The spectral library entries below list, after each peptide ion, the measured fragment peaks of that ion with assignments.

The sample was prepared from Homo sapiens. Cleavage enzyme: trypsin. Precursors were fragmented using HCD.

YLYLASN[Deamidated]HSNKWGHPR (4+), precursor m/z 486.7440
136.076 : 100 imm Y
157.133 : 5 LA-28 internal
160.043 : 5
175.119 : 6 y1
185.128 : 3 LA internal
201.123 : 17
210.025 : 20
212.021 : 6
224.994 : 13
226.990 : 7
241.997 : 7
243.004 : 7
243.990 : 4
245.002 : 3
249.159 : 64 a2
272.171 : 9 y2
273.969 : 4
275.964 : 5
277.154 : 17 b2
345.226 : 3
402.246 : 4
464.557 : 4 y12^3
466.251 : 11 y4
468.988 : 3
474.265 : 3
502.253 : 3 y13^3
551.275 : 3 y9-17^2
559.783 : 15 y9^2
629.374 : 4
637.328 : 3
652.331 : 11 y5
660.812 : 10 y11^2
687.326 : 7 y12-18^2
696.331 : 39 y12^2
744.396 : 17
752.872 : 18 y13^2
787.440 : 4
894.461 : 3 y7
981.499 : 7 y8
1120.483 : 3
Estimated confidence: 0.99

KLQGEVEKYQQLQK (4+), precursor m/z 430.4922
110.072 : 13
120.081 : 20
129.103 : 100 y1-18
130.051 : 15
130.087 : 25 y1-17
136.076 : 19 imm Y
147.113 : 39 y1
183.114 : 11
187.072 : 11 GE internal
195.114 : 12
208.954 : 44
209.092 : 12
210.951 : 24
217.138 : 12
240.135 : 35
242.187 : 23 b2
258.146 : 34 y2-17
276.156 : 15
320.921 : 18
340.134 : 24
370.247 : 14 b3
388.257 : 12 y3
389.241 : 30
410.240 : 12 b4-17
420.737 : 64
425.224 : 12
426.247 : 14
427.267 : 19 b4
468.271 : 22 y7^2
502.327 : 14
515.274 : 13
523.788 : 25 y8-18^2
532.793 : 24 y8^2
556.310 : 35 b5
582.327 : 23 y9^2
616.345 : 17
633.367 : 14
694.366 : 12
790.416 : 16 y6-17
807.438 : 35 y6
Estimated confidence: 0.99

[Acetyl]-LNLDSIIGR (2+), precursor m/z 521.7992
120.081 : 9
128.108 : 18 a1
129.103 : 8
136.076 : 9
149.045 : 3
156.102 : 19 b1
167.056 : 6
175.120 : 13 y1
183.113 : 3 SI-18 internal
200.140 : 14 NL-28 internal
201.125 : 2 SI internal
228.135 : 7 NL internal
232.141 : 33 y2
240.135 : 6
268.130 : 6
270.146 : 32 b2
272.969 : 6
298.141 : 4
299.062 : 16
301.059 : 20
328.198 : 5 y3-17
343.163 : 4 NLD internal
345.225 : 35 y3
346.976 : 5
361.027 : 5
381.214 : 6
383.229 : 6 b3
417.034 : 7
458.317 : 17
479.217 : 4
512.792 : 3 prec-18^2
545.342 : 63 y5
642.355 : 8 y6-18
660.370 : 100 y6
713.425 : 4
773.453 : 21 y7
783.442 : 7
870.464 : 9 y8-17
871.479 : 4
887.498 : 15 y8
Estimated confidence: 0.99

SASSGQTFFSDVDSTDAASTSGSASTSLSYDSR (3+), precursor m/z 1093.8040
175.119 : 9 y1
258.108 : 8 DAA internal
262.150 : 89 y2
377.176 : 29 y3
500.205 : 11 b6-18
518.218 : 25 b6
540.240 : 25 y4
601.255 : 8 b7-18
619.272 : 24 b7
627.271 : 100 y5
730.307 : 12
740.350 : 34 y6
748.321 : 32 b8-18
766.332 : 24 b8
827.384 : 59 y7
843.349 : 10
867.336 : 9
895.379 : 8 b9-18
913.392 : 23 b9
914.409 : 19
928.431 : 50 y8
929.449 : 20
979.444 : 12
1000.430 : 11 b10
1015.464 : 95 y9
1086.492 : 46 y10
1115.444 : 10 b11
1173.542 : 31 y11
1214.515 : 12 b12
1230.553 : 65 y12
1311.531 : 8 b13-18
1317.597 : 49 y13
1318.579 : 28
1329.544 : 10 b13
1418.633 : 21 y14
1453.709 : 8
1469.635 : 10
1505.665 : 38 y15
1576.718 : 9 y16
3351.731 : 9
Estimated confidence: 0.99